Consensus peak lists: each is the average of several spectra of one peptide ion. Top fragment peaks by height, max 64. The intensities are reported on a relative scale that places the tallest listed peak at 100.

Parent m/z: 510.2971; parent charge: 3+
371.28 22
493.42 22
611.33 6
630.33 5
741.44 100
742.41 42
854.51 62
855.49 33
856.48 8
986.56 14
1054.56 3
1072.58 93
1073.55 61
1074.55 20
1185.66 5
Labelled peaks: 741.44 = y6 | 371.28 = y6++ | 854.51 = y7 | 493.42 = y8++ | 1072.58 = y9 | 1185.66 = y10 | 611.33 = y5-NH3 | 1054.56 = y9-H2O | 742.41 = y6 iso1 | 855.49 = y7 iso1 | 1073.55 = y9 iso1
Top hit: TELISMLLDLKPR
Estimated confidence: very likely, 90%
Modified residues: none

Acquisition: Material from Zea mays was analysed. Fragmentation by HCD. Fragment masses are of low resolution, good to about 0.5 m/z.